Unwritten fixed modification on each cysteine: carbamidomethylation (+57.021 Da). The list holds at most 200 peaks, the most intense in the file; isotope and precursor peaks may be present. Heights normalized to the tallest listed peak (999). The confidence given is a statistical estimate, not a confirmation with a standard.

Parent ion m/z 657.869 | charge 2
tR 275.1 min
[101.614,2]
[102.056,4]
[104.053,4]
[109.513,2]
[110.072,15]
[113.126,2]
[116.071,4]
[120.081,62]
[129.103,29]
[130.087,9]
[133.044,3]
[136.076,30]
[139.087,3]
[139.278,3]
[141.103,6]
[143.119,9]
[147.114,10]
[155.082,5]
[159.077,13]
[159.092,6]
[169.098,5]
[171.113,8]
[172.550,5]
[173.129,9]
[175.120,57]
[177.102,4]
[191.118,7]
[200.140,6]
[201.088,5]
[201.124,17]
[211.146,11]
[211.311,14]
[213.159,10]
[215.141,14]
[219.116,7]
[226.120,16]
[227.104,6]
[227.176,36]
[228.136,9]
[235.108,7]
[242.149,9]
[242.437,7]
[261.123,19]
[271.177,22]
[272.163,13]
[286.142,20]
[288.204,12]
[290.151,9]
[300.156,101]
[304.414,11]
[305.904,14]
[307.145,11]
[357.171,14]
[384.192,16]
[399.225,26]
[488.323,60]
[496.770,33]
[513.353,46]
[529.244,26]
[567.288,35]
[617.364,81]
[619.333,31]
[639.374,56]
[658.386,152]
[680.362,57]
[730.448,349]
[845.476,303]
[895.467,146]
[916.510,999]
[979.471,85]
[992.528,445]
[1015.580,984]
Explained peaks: imm E (102.06); int. VA-CO (143.12); a2+ (159.08); int. VA (171.11); int. SI-CO (173.13); y1+ (175.12); int. SI (201.12); int. IV (213.16); int. II (227.18); y2-NH3+ (271.18); a3+ (272.16); int. VAD (286.14); y2+ (288.20); b3+ (300.16); b4+ (399.23); y4+ (488.32); y5+ (617.36); b7-H2O+ (680.36); y6+ (730.45); y7+ (845.48); y8+ (916.51); y9+ (1015.58)
Leading candidate: DAIVADLESIIR
Certainty: 0.99
Mods: none; Elemental formula: C57H99N15O20; Monoisotopic mass: 1313.7191 Da; Share of listed intensity explained: 68%; Backbone bonds with an ion: 8 of 11; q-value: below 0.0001; Neutral mass: 1313.723 Da; Residues whose order the peaks leave open: D1-I3, S9-I10

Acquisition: Species listed for the study: Homo sapiens and Toxoplasma gondii RH. Recorded for this sample: strain: RH AP2XII-1 mAID / AP2XI-2 mAID; material: infected human foreskin fibroblast cells; genotype: AP2XII-1 and AP2XI-2 conditional double knockdown (auxin-inducible degron); treatment: indole-3-acetic acid (AP2 depletion); time: 48 h; medium: DMEM with 10% fetal bovine serum. Protease: trypsin. Instrument = Q Exactive HF.